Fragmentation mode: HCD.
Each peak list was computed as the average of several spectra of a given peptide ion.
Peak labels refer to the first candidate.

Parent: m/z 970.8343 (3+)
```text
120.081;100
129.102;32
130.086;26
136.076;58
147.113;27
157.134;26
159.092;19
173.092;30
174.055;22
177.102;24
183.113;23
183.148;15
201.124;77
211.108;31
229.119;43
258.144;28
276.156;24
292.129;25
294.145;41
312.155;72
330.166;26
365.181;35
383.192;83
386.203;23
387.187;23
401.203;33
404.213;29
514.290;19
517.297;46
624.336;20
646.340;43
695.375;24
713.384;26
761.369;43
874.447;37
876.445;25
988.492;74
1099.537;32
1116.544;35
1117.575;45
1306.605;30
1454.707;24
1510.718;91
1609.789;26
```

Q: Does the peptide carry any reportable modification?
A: Yes, as follows: oxidation to kynurenine on W18.

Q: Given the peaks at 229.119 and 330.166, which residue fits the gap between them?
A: Here the gap is 101.047, a match for threonine (T) with its residue mass of 101.048.

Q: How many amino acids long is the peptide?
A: 27 amino acid residues.

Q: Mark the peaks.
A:
147.113: y1 +K
276.156: y2 +E
404.213: y3 +Q
517.297: y4 +L
646.340: y5 +E
761.369: y6 +D
874.447: y7 +L
988.492: y8 +N
1116.544: y9 +Q
1510.718: y12 +GFW(kyn)
1609.789: y13 +V
229.119: b2 +EV
330.166: b3 +T
401.203: b4 +A
514.290: b5 +L
713.384: b8 +GAA
876.445: b9 +Y
1117.575: b12 +LAG
129.102: y1-H2O
130.086: y1-NH3
258.144: y2-H2O
386.203: y3-H2O
387.187: y3-NH3
211.108: b2-H2O
312.155: b3-H2O
383.192: b4-H2O
624.336: b7-H2O
695.375: b8-H2O
201.124: a2
173.092: internal TA
120.081: immonium F
136.076: immonium Y
159.092: immonium W

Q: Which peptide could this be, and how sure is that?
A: EVTALGAAYLAGLAVGFW(kyn)QNLDELQEK, almost certain, 99%

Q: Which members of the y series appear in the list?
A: y1, y2, y3, y4, y5, y6, y7, y8, y9, y12 and y13.

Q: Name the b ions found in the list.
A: b2, b3, b4, b5, b8, b9 and b12.

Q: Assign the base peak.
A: The peak at m/z 120.081 is assigned to immonium F, which represents the immonium ion of phenylalanine.